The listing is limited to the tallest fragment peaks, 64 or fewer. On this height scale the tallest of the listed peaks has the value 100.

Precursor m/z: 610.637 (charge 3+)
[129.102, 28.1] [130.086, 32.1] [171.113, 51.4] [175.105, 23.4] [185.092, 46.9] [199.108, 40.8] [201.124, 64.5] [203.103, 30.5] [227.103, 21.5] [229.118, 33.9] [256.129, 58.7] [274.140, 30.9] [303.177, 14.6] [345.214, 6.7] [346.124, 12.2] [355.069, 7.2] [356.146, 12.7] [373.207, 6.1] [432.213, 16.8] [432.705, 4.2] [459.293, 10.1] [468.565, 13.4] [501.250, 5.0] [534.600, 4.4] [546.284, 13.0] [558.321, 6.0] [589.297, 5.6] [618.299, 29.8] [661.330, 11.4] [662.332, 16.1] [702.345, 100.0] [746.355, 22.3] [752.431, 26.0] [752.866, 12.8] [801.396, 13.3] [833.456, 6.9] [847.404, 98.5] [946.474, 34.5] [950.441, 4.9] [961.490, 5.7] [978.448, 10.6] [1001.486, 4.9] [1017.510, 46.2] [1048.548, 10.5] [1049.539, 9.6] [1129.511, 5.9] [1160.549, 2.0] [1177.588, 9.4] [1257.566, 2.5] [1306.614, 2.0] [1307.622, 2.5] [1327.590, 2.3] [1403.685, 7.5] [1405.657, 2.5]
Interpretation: VEPTPEESQDMKALQK
Match confidence: 99%
Modifications: none | Molecular formula: C77H128N20O29S | Calculated monoisotopic mass: 1828.8877 Da | Bonds covered: 7 of 15 | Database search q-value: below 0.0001 | Protein: POU domain, class 5, transcription factor 1 (Pou5f1, P20263) | Protein positions: 122-137 | Measured neutral mass: 1828.889 Da | Order not shown by the fragments: V1-E2, P5-E6, S8-Q9, D10-K12, A13-K16
Peak assignments: 459.293 y4, 833.456 y7, 1048.548 y9, 1177.588 y10, 589.297 y10++, 1403.685 y12, 702.345 y12++, 752.866 y13++, 801.396 y14++, 534.600 y14+++, 229.118 b2, 129.102 y1-H2O, 130.086 y1-NH3, 201.124 a2, 346.124 int. EES, 356.146 int. PEE

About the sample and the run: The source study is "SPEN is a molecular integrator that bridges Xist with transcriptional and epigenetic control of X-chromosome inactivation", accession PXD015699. Species of origin: Mus musculus. Sample details: material: nuclear extract; extract: GFP-trap immunoprecipitate. Digestion: trypsin. Tandem mass spectra were obtained on Q Exactive HF-X by means of HCD fragmentation.